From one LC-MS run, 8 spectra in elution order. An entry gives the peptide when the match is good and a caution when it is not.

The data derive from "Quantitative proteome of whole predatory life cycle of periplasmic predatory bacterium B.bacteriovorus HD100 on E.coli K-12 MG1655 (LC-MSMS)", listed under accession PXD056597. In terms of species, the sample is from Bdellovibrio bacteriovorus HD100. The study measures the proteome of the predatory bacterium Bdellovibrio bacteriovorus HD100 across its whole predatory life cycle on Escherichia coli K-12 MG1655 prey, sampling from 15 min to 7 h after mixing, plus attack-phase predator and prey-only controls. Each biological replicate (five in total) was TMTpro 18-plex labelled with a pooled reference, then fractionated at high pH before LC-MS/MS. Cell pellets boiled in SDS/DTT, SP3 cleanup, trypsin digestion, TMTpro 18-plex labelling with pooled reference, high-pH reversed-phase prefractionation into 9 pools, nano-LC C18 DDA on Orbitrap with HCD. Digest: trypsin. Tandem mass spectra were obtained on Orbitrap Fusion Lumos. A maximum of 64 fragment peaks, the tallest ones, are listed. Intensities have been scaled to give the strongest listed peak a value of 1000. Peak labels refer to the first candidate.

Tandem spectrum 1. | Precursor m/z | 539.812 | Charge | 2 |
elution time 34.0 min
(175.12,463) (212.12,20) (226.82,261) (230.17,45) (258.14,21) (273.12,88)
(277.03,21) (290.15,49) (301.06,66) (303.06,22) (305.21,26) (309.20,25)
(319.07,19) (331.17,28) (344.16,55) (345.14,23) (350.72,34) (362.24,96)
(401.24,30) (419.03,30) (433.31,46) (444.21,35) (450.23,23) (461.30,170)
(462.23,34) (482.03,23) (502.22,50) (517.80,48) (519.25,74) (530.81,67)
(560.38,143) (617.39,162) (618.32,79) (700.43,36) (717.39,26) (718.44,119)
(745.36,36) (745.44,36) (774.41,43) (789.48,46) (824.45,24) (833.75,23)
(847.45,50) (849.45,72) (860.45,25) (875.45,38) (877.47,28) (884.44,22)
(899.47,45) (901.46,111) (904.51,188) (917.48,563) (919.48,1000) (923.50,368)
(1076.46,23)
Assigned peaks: 175.12 -> y1 | 290.15 -> y2 | 462.23 -> y4 | 519.25 -> y5 | 618.32 -> y6 | 717.39 -> y7 | 362.24 -> b1 | 461.30 -> b2 | 560.38 -> b3 | 617.39 -> b4 | 718.44 -> b5 | 789.48 -> b6 | 904.51 -> b7 | 273.12 -> y2-NH3 | 344.16 -> y3-NH3 | 502.22 -> y5-NH3 | 700.43 -> b5-H2O | 433.31 -> a2 | 530.81 -> precursor-H2O++ | 258.14 -> internal VGT | 345.14 -> internal GTAD | 305.21 -> whole tag
First choice: [TMTpro]-GVVGTADR
Match probability: 99%
Also possible: -
Monoisotopic mass: 1077.6103 Da
Intensity explained: 39%
Source protein: Putative UVB-resistance protein (Bd2486, Q6MKB8)
Taxon: Bdellovibrio bacteriovorus
Measured neutral mass: 1077.609 Da

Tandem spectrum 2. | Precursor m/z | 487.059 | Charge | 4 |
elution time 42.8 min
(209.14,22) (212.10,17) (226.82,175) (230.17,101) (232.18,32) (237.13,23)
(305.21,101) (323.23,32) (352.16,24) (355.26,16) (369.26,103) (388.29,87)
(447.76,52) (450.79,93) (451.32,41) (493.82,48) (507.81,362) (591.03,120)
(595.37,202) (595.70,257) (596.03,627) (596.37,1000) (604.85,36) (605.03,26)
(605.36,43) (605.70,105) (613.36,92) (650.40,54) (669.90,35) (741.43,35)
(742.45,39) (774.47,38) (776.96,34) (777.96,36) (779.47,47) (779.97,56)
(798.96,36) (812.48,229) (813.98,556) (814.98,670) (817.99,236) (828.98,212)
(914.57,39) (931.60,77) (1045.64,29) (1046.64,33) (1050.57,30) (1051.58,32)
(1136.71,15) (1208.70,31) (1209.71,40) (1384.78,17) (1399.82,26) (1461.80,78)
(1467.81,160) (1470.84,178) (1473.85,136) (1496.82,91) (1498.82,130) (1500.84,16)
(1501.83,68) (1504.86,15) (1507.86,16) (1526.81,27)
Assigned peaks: 931.60 -> y5 | 1045.64 -> y6 | 1208.70 -> y7 | 604.85 -> y7++ | 369.26 -> b1++ | 450.79 -> b2++ | 507.81 -> b3++ | 613.36 -> b5++ | 669.90 -> b6++ | 914.57 -> y5-NH3 | 305.21 -> whole tag | 605.36 -> y7++ 13C | 1046.64 -> y6 13C | 1209.71 -> y7 13C
First choice: [TMTpro]-K[TMTpro]YNPNLK[TMTpro]R
Match probability: 90%
Also possible: -
Monoisotopic mass: 1944.2091 Da
Intensity explained: 15%
Source protein: Large ribosomal subunit protein bL33 (rpmG, A0A1Z3N7D4)
Taxon: Bdellovibrio bacteriovorus
Measured neutral mass: 1944.207 Da

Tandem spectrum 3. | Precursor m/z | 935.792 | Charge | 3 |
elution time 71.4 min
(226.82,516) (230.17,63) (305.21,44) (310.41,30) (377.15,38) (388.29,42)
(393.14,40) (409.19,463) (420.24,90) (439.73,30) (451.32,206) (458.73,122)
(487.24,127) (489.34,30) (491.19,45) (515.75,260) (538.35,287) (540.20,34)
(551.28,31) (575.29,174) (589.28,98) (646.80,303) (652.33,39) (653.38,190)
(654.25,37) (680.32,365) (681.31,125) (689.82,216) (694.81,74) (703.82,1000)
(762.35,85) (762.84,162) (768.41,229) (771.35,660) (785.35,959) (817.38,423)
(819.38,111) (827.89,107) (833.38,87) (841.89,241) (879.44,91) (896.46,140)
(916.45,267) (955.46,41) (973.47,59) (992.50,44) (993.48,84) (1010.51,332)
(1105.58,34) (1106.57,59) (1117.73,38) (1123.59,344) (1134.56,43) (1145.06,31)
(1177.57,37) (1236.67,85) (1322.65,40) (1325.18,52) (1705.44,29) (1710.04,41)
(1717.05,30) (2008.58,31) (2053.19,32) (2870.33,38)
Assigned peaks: 451.32 -> y1 | 538.35 -> y2 | 653.38 -> y3 | 768.41 -> y4 | 896.46 -> y5 | 1010.51 -> y6 | 1123.59 -> y7 | 1236.67 -> y8 | 420.24 -> b1 | 551.28 -> b2 | 680.32 -> b3 | 833.38 -> b4 | 785.35 -> b11++ | 841.89 -> b12++ | 955.46 -> b14++ | 879.44 -> y5-NH3 | 439.73 -> y5-H2O++ | 992.50 -> y6-H2O | 993.48 -> y6-NH3 | 1105.58 -> y7-H2O | 1106.57 -> y7-NH3 | 652.33 -> a3 | 377.15 -> internal FDN | 305.21 -> whole tag
First choice: [TMTpro]-DMEH[Oxidation]VGGFDNFILNQDDSK[TMTpro]
Match probability: 75%
Also possible: [TMTpro]-DM[Oxidation]EHVGGFDNFILNQDDSK[TMTpro] - 25%
The doubt is over which residue is modified.
Source protein: Large ribosomal subunit protein bL28 (rpmB, A0A1Z3NAV2)
Taxon: Bdellovibrio bacteriovorus
Measured neutral mass: 2804.354 Da

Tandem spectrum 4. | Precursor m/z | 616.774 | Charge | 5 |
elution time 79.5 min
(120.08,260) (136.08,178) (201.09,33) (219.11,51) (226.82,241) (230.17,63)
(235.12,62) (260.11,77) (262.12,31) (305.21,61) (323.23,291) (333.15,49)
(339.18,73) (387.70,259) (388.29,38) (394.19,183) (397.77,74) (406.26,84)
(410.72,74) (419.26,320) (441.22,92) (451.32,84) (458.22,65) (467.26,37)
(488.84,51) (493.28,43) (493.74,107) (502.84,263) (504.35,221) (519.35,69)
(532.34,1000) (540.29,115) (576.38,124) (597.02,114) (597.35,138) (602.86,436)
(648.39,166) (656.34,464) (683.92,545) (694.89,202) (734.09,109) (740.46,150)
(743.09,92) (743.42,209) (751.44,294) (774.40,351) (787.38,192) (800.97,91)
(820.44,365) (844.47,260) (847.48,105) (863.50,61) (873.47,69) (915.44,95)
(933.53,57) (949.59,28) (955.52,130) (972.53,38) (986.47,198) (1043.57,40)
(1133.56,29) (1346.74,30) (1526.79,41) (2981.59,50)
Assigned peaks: 451.32 -> y1 | 694.89 -> y10++ | 751.44 -> y11++ | 800.97 -> y12++ | 397.77 -> b2++ | 502.84 -> b4++ | 576.38 -> b5++ | 683.92 -> b7++ | 740.46 -> b8++ | 504.35 -> y2-H2O | 120.08 -> imm. F | 305.21 -> whole tag
First choice: [TMTpro]-K[TMTpro]GPIFTNIVLADEINRAPAK[TMTpro]
Match probability: 90%
Also possible: -
Monoisotopic mass: 3078.8375 Da
Intensity explained: 24%
Source protein: Putative Mg chelatase (Bd2797, Q6MJI0)
Taxon: Bdellovibrio bacteriovorus
Measured neutral mass: 3078.834 Da

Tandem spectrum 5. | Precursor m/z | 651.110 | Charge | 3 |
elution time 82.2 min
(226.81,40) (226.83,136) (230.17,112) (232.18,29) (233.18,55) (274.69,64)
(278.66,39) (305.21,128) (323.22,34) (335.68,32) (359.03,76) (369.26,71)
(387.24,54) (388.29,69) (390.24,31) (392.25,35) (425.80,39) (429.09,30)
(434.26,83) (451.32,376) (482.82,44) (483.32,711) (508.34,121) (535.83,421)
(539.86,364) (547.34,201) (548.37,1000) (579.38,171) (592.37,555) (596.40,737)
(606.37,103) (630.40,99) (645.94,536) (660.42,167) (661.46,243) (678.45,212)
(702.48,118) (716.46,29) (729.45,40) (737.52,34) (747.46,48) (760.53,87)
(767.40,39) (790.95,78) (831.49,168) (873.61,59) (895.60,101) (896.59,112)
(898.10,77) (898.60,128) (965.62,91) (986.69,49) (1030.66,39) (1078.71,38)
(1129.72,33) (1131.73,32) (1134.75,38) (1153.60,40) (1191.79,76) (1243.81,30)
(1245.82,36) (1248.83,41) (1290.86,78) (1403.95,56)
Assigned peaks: 451.32 -> y1 | 548.37 -> y2 | 274.69 -> y2++ | 661.46 -> y3 | 760.53 -> y4 | 873.61 -> y5 | 986.69 -> y6 | 737.52 -> b1 | 369.26 -> b1++ | 425.80 -> b2++ | 965.62 -> b3 | 483.32 -> b3++ | 1078.71 -> b4 | 539.86 -> b4++ | 1191.79 -> b5 | 596.40 -> b5++ | 1290.86 -> b6 | 645.94 -> b6++ | 1403.95 -> b7 | 702.48 -> b7++ | 305.21 -> whole tag
First choice: [TMTpro]-K[TMTpro]IDILVLPK[TMTpro]
Match probability: 99%
Also possible: -
Monoisotopic mass: 1950.3063 Da
Intensity explained: 55%
Source protein: Probable amino-acid ABC transporter binding protein (Bd0728, Q6MPW1)
Taxon: Bdellovibrio bacteriovorus
Measured neutral mass: 1950.308 Da

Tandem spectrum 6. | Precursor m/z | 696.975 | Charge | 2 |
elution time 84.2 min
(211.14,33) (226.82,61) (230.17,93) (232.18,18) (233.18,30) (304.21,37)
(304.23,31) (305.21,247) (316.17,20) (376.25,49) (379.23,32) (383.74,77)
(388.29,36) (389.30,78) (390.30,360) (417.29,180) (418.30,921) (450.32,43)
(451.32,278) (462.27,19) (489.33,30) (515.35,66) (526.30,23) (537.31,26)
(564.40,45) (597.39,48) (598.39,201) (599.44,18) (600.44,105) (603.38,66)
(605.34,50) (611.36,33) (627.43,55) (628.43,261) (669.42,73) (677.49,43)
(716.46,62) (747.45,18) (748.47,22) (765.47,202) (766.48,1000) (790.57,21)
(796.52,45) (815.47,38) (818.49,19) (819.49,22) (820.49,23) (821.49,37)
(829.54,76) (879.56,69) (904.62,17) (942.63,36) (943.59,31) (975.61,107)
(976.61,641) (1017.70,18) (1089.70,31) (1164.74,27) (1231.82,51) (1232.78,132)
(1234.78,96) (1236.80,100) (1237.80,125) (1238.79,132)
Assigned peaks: 451.32 -> y1 | 564.40 -> y2 | 677.49 -> y3 | 790.57 -> y4 | 904.62 -> y5 | 1017.70 -> y6 | 376.25 -> b1 | 489.33 -> b2 | 603.38 -> b3 | 716.46 -> b4 | 829.54 -> b5 | 942.63 -> b6 | 305.21 -> whole tag
First choice: [TMTpro]-ALNILLK[TMTpro]
Match probability: 45%
Also possible: [TMTpro]-AINLILK[TMTpro] - 45%
Leucine and isoleucine cannot be told apart here.
Measured neutral mass: 1391.935 Da

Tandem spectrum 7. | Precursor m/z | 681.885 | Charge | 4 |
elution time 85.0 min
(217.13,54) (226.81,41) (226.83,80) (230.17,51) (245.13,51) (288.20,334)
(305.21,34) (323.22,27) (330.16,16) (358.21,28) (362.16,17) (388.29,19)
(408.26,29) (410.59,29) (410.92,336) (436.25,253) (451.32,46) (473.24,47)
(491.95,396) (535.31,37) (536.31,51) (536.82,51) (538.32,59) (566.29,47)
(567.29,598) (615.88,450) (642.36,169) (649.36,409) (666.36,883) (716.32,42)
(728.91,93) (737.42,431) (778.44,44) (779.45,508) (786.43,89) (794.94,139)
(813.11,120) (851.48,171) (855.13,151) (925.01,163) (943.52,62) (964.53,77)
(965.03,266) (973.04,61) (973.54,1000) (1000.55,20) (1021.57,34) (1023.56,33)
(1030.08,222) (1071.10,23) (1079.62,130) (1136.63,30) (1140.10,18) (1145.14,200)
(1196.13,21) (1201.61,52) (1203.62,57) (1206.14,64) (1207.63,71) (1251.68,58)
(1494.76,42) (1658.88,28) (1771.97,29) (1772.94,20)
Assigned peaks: 288.20 -> y2 | 642.36 -> y5 | 615.88 -> y7++ | 410.92 -> y7+++ | 737.42 -> y10++ | 491.95 -> y10+++ | 794.94 -> y11++ | 851.48 -> y12++ | 925.01 -> y13++ | 973.54 -> y14++ | 649.36 -> y14+++ | 1030.08 -> y15++ | 1079.62 -> y16++ | 1145.14 -> y17++ | 436.25 -> b1 | 567.29 -> b2 | 666.36 -> b3 | 779.45 -> b4 | 1023.56 -> b6 | 1251.68 -> b8 | 1494.76 -> b11 | 813.11 -> b16+++ | 728.91 -> y10-NH3++ | 786.43 -> y11-NH3++ | 964.53 -> y14-H2O++ | 965.03 -> y14-NH3++ | 1021.57 -> y15-NH3++ | 1071.10 -> y16-NH3++ | 1136.63 -> y17-NH3++ | 408.26 -> a1 | 217.13 -> internal PF-CO | 245.13 -> internal PF | 358.21 -> internal LPF | 473.24 -> internal PFLD | 305.21 -> whole tag
First choice: [TMTpro]-MMVLPFLDAGDK[TMTpro]RPQELR
Match probability: 99%
Also possible: -
Monoisotopic mass: 2723.5112 Da
Intensity explained: 86%
Source protein: Flagellar assembly protein T C-terminal domain-containing protein (Bd2076, Q6MLD6)
Taxon: Bdellovibrio bacteriovorus
Measured neutral mass: 2723.511 Da

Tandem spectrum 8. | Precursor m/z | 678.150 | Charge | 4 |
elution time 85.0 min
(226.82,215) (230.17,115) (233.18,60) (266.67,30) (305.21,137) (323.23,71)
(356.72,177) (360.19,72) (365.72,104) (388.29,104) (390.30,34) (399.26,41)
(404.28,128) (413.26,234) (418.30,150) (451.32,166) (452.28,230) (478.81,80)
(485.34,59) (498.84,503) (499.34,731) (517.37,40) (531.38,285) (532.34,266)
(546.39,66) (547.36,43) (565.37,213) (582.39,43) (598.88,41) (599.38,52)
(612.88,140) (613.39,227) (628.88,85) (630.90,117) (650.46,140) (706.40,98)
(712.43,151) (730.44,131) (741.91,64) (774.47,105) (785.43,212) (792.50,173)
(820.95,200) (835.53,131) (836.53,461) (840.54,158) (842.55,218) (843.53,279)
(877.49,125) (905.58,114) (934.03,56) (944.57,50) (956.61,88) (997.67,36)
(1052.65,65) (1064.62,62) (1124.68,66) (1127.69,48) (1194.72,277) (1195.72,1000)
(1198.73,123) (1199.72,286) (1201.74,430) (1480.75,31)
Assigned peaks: 706.40 -> y10++ | 741.91 -> y11++ | 785.43 -> y12++ | 820.95 -> y13++ | 877.49 -> y14++ | 934.03 -> y15++ | 404.28 -> b1 | 532.34 -> b2 | 730.44 -> b4 | 843.53 -> b5 | 956.61 -> b6 | 712.43 -> b4-H2O | 305.21 -> whole tag
First choice: [TMTpro]-VQPTIILASASSTGK[TMTpro]DLFPR
Match probability: 90%
Also possible: -
Monoisotopic mass: 2708.5722 Da
Intensity explained: 19%
Source protein: Electron transfer flavoprotein subunit alpha (etfA, Q6MRQ3)
Taxon: Bdellovibrio bacteriovorus
Measured neutral mass: 2708.571 Da